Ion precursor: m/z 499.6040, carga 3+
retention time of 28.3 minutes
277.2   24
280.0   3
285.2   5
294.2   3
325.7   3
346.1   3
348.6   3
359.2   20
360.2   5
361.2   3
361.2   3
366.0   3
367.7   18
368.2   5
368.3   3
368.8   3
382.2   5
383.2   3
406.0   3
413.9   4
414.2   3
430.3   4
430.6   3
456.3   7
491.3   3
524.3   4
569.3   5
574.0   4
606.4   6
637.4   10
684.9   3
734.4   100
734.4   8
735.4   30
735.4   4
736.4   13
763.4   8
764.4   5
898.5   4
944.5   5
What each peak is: 637.4 -> y5, 734.4 -> y6, 367.7 -> y6++, 944.5 -> y8, 359.2 -> b3, 456.3 -> b4, 277.2 -> b5++, 325.7 -> b6++, 763.4 -> b7, 382.2 -> b7++, 360.2 -> b3 isotope, 764.4 -> b7 isotope
Suggested sequence: ARMPPPLPTRVDF 99%
Elemental formula: C68H109N19O17S
Precursor mass error: -4.5 ppm
Explained intensity: 60%
Backbone bonds with an ion: 6 of 12
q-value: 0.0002
Residues the ladder does not order: A1-M3, T9-F13

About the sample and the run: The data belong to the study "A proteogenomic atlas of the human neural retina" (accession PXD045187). Sample from Homo sapiens. Conditions of this sample: material: neural retina; clinical group: healthy (no visual impairment). Digestion protease: chymotrypsin. MS used: timsTOF Pro 2. Fragments were measured at unit resolution, so match them within 0.5 m/z.